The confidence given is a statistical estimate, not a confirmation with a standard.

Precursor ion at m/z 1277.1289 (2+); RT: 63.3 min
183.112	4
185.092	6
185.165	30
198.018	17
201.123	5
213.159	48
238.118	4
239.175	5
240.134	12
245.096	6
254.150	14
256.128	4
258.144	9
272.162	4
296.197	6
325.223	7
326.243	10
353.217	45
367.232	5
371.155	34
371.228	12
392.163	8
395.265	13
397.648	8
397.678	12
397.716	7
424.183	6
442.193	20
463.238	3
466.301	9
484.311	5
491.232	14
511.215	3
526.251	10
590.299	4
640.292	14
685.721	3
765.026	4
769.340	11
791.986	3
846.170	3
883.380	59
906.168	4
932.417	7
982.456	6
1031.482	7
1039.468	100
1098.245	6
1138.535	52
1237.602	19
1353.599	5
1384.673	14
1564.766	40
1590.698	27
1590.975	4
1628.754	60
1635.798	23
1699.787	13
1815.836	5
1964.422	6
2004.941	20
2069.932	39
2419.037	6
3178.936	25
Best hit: VIISAPSADAPM(ox)FVVGVNENSYEK, confident
Mods: oxidation on M12
Elemental formula: C113H177N27O38S
Mass error: -1.4 ppm
Precursor neutral mass: 2552.243 Da
Order taken from the database: V1-I2, S4-A5, P6-D9, P11-M12, S21-K24
Matched peaks: 183.112 -> int. IS-H2O, 185.092 -> int. PS, 185.165 -> a2, 201.123 -> int. IS, 213.159 -> b2, 238.118 -> int. SAP-H2O, 245.096 -> int. PM(ox), 254.150 -> int. ISA-H2O, 256.128 -> int. SAP, 258.144 -> y2-H2O, 272.162 -> int. ISA, 326.243 -> b3, 371.155 -> int. PSAD, 392.163 -> int. PM(ox)F, 395.265 -> b4-H2O, 442.193 -> int. PSADA, 466.301 -> b5-H2O, 484.311 -> b5, 491.232 -> int. PM(ox)FV, 526.251 -> y4, 590.299 -> int. PM(ox)FVV, 640.292 -> y5, 769.340 -> y6, 883.380 -> y7, 982.456 -> y8, 1039.468 -> y9, 1138.535 -> y10, 1237.602 -> y11, 1384.673 -> y12, 1564.766 -> y14-CH4SO, 1628.754 -> y14, 1635.798 -> y15-CH4SO, 1699.787 -> y15, 2069.932 -> y19

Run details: This sample is of Schistosoma mansoni origin. The sample: material: esophageal fragment of adult worm; time: adult, 45 days after mouse infection. Proteolysis: trypsin. The spectra were recorded on Q Exactive HF.